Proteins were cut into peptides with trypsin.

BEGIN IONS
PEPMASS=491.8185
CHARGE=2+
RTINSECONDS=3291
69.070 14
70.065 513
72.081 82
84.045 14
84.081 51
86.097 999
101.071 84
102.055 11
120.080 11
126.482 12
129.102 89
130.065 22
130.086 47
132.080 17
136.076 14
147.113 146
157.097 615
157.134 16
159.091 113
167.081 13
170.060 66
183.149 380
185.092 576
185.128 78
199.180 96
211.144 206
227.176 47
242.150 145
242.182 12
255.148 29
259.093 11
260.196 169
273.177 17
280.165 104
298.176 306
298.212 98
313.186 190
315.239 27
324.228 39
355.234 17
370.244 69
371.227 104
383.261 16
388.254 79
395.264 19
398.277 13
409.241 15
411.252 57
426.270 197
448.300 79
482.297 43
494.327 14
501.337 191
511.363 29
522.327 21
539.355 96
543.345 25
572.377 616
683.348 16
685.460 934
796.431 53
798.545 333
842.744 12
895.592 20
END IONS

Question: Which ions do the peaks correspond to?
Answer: 147.113 y1 +K, 260.196 y2 +I, 388.254 y3 +Q, 501.337 y4 +L, 572.377 y5 +A, 685.460 y6 +L, 798.545 y7 +I, 895.592 y8 +P, 448.300 y8++, 185.092 b2 +SP, 298.176 b3 +I, 482.297 b5 +LA, 129.102 y1-H2O, 130.086 y1-NH3, 370.244 y3-H2O, 371.227 y3-NH3, 167.081 b2-H2O, 280.165 b3-H2O, 157.097 a2, 157.134 internal LA-CO, 183.149 internal PI-CO, 185.128 internal LA, 199.180 internal IL-CO, 211.144 internal PI, 227.176 internal IL, 242.150 internal LQ, 298.212 internal ILA, 313.186 internal ALQ, 324.228 internal PIL, 355.234 internal LQI, 395.264 internal PILA, 426.270 internal LALQ, 70.065 immonium P, 84.045 immonium Q-NH3, 84.081 immonium K-NH3, 86.097 immonium L/I, 101.071 immonium Q

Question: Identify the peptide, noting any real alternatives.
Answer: SPILALQIK
Assignment confidence: confident, 99%

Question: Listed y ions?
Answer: y1, y2, y3, y4, y5, y6, y7 and y8.

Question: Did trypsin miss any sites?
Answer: No missed cleavages.